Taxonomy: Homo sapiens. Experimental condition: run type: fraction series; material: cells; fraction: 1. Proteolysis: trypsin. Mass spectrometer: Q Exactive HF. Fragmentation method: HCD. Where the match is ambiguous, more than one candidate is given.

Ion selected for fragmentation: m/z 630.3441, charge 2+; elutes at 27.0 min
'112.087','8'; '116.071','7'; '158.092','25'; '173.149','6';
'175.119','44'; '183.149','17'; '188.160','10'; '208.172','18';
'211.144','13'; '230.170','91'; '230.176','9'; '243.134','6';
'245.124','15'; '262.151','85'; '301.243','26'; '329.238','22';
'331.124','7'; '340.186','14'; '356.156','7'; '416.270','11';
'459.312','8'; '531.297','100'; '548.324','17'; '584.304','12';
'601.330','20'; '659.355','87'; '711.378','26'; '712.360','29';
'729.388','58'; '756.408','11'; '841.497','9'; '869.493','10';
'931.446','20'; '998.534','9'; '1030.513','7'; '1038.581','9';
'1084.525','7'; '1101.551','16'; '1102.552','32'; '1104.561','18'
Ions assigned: y1 +R at 175.119, y2 +S at 262.151, y5 +PLE at 601.330, y6 +Q at 729.388, y8 +SD at 931.446, b1 +[TMT6plex]-V at 329.238, b2 +S at 416.270, b3 +D at 531.297, b4 +Q at 659.355, b5 +P at 756.408, b6 +L at 869.493, b7 +E at 998.534, y1-NH3 at 158.092, y2-NH3 at 245.124, y5-NH3 at 584.304, y6-H2O at 711.378, y6-NH3 at 712.360, a1 at 301.243, a6 at 841.497, int. PL-CO at 183.149, int. PL at 211.144, int. LE at 243.134, int. SDQ at 331.124, int. PLE at 340.186, immonium R-NH3 at 112.087, tag ion at 230.170
First choice: [TMT6plex]-VSDQPLESR
Chance of being right: 99%
PTMs: a TMT 6/10/11-plex tag on the N-terminus
Matched intensity: 82%
Bond coverage: 8 of 8
Protein: Peroxisomal bifunctional enzyme (EHHADH, Q08426)